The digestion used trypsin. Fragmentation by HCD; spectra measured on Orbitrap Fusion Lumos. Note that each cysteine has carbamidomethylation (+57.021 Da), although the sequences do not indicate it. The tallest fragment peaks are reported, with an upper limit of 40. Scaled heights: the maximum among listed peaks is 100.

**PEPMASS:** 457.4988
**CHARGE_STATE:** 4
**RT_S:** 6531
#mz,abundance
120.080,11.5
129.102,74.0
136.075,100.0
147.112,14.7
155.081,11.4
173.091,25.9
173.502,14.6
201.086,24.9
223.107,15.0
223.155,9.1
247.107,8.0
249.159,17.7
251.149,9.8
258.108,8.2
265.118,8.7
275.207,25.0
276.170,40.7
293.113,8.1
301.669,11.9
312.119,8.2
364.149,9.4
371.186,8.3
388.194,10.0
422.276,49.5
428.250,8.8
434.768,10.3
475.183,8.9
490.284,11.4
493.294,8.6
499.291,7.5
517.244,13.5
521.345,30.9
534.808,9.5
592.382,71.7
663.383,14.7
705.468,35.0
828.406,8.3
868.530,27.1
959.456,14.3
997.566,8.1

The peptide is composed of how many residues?
15 residues in total.

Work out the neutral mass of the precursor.
1825.966 Da, from (m/z − 1.00728) × 4.

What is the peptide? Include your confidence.
MKQELEAEYLAVFKK
Match probability: 0.99

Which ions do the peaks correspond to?
120.08 is imm(F) | 129.10 is y1-H2O | 136.08 is imm(Y) | 147.11 is y1 | 173.09 is internal EA-CO | 201.09 is internal EA | 258.11 is internal QE | 265.12 is internal EY-CO | 275.21 is y2 | 276.17 is internal FK | 293.11 is internal EY | 364.15 is internal AEY | 371.19 is b6-H2O^2 | 422.28 is y3 | 434.77 is y7^2 | 490.28 is y8-H2O^2 | 499.29 is y8^2 | 517.24 is b4 | 521.35 is y4 | 534.81 is y9^2 | 592.38 is y5 | 705.47 is y6 | 868.53 is y7 | 959.46 is b8 | 997.57 is y8

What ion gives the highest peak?
The ion imm(Y) accounts for m/z 136.075: the immonium ion of tyrosine.

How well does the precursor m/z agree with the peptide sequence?
The theoretical value, m/z 457.4985, yields a relative error of +0.7 ppm.

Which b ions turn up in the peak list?
b4 and b8.

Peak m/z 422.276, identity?
m/z 422.276 is due to y3, that is, the last 3 residues (FKK), charge 1+.